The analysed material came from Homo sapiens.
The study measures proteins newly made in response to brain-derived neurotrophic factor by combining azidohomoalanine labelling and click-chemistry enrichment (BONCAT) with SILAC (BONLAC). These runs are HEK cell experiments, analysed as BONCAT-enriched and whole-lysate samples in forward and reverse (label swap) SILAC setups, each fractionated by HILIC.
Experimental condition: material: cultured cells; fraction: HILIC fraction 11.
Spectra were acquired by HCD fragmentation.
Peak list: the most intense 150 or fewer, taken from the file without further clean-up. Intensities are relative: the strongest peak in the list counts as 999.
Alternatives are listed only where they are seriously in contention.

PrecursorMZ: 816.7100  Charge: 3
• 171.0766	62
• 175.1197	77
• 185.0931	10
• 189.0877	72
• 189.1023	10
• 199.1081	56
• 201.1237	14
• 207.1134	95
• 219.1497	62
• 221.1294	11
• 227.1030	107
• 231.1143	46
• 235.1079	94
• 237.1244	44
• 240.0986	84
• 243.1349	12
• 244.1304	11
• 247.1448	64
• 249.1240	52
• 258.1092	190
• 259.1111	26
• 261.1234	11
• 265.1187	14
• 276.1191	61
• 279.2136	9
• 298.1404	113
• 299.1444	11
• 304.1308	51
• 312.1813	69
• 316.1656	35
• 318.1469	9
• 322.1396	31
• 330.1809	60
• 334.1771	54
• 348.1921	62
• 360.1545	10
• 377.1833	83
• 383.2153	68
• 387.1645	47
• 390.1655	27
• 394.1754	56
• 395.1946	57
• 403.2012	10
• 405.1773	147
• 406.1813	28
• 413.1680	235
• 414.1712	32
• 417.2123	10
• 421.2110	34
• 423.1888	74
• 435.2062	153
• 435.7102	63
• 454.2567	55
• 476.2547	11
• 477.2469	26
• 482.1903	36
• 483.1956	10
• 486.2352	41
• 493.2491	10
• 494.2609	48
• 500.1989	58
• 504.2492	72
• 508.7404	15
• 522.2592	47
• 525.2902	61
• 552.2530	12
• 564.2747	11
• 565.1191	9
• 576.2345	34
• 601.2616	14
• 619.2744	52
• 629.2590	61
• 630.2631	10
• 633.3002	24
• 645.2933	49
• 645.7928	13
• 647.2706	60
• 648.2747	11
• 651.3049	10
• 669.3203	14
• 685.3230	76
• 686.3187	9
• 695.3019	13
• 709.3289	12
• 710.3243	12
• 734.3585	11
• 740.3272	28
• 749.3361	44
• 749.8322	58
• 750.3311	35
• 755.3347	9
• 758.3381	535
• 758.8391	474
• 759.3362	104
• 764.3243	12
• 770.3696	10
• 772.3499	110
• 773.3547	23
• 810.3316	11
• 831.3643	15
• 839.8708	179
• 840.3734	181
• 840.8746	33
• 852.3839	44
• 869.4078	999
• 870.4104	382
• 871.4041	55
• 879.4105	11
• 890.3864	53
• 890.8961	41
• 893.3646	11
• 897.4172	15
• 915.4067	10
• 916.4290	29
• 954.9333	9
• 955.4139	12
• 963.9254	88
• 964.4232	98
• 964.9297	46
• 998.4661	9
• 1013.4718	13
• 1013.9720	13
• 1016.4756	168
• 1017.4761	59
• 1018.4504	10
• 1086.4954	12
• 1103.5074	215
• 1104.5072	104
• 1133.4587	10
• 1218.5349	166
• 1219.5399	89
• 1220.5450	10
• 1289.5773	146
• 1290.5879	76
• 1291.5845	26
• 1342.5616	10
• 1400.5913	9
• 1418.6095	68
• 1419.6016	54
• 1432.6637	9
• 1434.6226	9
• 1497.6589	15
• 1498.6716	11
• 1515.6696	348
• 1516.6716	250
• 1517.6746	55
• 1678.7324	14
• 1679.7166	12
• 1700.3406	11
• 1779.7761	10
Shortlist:
1) TSSFVFTYPEADSFPSC(+57.02)AAAHR, 99%
Share of listed intensity explained: 90%
Source protein: Protein c-Fos (FOS, P01100)
Residues: 338-359
Order not shown by the fragments: T1-S2
Annotation: b2-H2O = 171.08, y1 = 175.12, int. PS = 185.09, b2 = 189.09, int. PE-CO = 199.11, int. SF-CO = 207.11, int. FV-CO = 219.15, int. FT-CO = 221.13, int. PE = 227.10, int. FT-H2O = 231.11, int. SF = 235.11, int. TY-CO = 237.12, int. FV = 247.14, int. FT = 249.12, b3-H2O = 258.11, b3-H2O iso1 = 259.11, int. YP = 261.12, int. TY = 265.12, b3 = 276.12, int. PEA = 298.14, int. PEA iso1 = 299.14, int. SSF-H2O = 304.13, y2 = 312.18, int. SFV-H2O = 316.17, int. SSF = 322.14, int. VFT-H2O = 330.18, int. SFV = 334.18, int. VFT = 348.19, y3 = 383.22, int. YPE = 390.17, a4 = 395.19, b4-H2O = 405.18, b4-H2O iso1 = 406.18, int. PEAD = 413.17, int. PEAD iso1 = 414.17, int. SSFV = 421.21, b4 = 423.19, y8 2+ = 435.21, y8 2+ iso1 = 435.71, y4 = 454.26, a5 = 494.26, int. PEADS = 500.20, b5-H2O = 504.25, y9 2+ = 508.74, b5 = 522.26, y5 = 525.29, y10 2+ = 552.25, y11-NH3 2+ = 601.26, y12 2+ = 645.29, y12 2+ iso1 = 645.79, int. PEADSF = 647.27, int. PEADSF iso1 = 648.27, b6 = 669.32, y6 = 685.32, y14-H2O 2+ = 749.34, y14-NH3 2+ = 749.83, y14-NH3 2+ iso1 = 750.33, y7-NH3 = 755.33, y14 2+ = 758.34, y14 2+ iso1 = 758.84, y14 2+ iso2 = 759.34, b7 = 770.37, y7 = 772.35, y7 iso1 = 773.35, y15-NH3 2+ = 831.36, y15 2+ = 839.87, y15 2+ iso1 = 840.37, y15 2+ iso2 = 840.87, y8-NH3 = 852.38, y8 = 869.41, y8 iso1 = 870.41, y16 2+ = 890.39, y16 2+ iso1 = 890.90, y17-H2O 2+ = 954.93, y17-NH3 2+ = 955.41, y17 2+ = 963.93, y17 2+ iso1 = 964.42, y17 2+ iso2 = 964.93, y9-H2O = 998.47, y18 2+ = 1013.47, y18 2+ iso1 = 1013.97, y9 = 1016.48, y9 iso1 = 1017.48, y10-NH3 = 1086.50, y10 = 1103.51, y10 iso1 = 1104.51, y11 = 1218.53, y11 iso1 = 1219.54, y11 iso2 = 1220.55, y12 = 1289.58, y12 iso1 = 1290.59, y12 iso2 = 1291.58, y13-H2O = 1400.59, y13 = 1418.61, y13 iso1 = 1419.60, y14-H2O = 1497.66, y14-H2O iso1 = 1498.67, y14 = 1515.67, y14 iso1 = 1516.67, y14 iso2 = 1517.67, y15 = 1678.73, y16 = 1779.78